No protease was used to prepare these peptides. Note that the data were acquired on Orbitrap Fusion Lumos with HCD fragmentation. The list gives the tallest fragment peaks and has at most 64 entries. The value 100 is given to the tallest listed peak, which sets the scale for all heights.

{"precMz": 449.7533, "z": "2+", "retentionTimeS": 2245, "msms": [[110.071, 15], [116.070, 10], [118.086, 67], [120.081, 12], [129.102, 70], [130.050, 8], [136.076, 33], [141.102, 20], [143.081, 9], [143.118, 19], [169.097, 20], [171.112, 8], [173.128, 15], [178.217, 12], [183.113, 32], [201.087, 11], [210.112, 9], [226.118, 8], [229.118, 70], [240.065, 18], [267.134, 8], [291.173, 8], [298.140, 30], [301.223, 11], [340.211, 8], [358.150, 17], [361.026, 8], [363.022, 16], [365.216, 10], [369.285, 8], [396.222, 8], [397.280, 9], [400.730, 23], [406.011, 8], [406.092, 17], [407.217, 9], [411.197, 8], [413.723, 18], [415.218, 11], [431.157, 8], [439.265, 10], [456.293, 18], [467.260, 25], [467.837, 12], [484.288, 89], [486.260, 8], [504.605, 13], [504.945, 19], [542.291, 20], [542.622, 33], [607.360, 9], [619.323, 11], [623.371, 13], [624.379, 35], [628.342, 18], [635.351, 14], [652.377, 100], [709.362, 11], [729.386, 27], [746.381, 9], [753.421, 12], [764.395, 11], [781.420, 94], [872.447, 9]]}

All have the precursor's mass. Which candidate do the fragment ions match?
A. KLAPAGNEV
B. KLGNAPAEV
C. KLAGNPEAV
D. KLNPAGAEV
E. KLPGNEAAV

Candidate B.

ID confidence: firm
Fragment annotation:
118.086 → y1
229.118 → y2-H2O
291.173 → b6^2
298.140 → internal PAE
396.222 → b4-NH3
415.218 → y4
456.293 → a5
467.260 → b5-NH3
484.288 → b5
486.260 → y5
624.379 → a7
635.351 → b7-NH3
652.377 → b7
753.421 → a8
764.395 → b8-NH3
781.420 → b8